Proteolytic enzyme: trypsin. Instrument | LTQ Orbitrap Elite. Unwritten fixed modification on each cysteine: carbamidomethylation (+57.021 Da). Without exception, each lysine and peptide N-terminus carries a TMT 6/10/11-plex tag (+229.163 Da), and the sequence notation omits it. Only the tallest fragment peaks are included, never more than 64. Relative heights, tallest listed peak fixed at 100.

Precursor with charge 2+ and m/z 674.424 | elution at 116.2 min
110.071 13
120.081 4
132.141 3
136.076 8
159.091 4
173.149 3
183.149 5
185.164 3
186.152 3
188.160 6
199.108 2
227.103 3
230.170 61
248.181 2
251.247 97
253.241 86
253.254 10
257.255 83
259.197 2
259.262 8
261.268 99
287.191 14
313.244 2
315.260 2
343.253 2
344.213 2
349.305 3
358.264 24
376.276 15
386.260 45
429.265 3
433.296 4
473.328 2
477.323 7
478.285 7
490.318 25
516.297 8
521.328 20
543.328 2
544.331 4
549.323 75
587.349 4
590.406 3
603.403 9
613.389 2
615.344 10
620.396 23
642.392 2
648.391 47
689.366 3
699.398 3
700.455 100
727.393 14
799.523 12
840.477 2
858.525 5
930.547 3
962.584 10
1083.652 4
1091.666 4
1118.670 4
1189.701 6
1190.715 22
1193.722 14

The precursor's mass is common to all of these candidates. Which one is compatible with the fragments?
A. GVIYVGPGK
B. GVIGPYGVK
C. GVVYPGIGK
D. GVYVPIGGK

Answer: D, GVYVPIGGK. Ion types: b and y; matched: 5 for A, 4 for B, 8 for C and 12 for D.

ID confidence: high
Peaks accounted for:
136.08,immonium Y
230.17,cleaved tag
259.20,a1
287.19,b1
358.26,a2
376.28,y1
386.26,b2
433.30,y2
490.32,y3
521.33,a3
549.32,b3
603.40,y4
620.40,a4
648.39,b4
700.46,y5
799.52,y6
858.53,b6
962.58,y7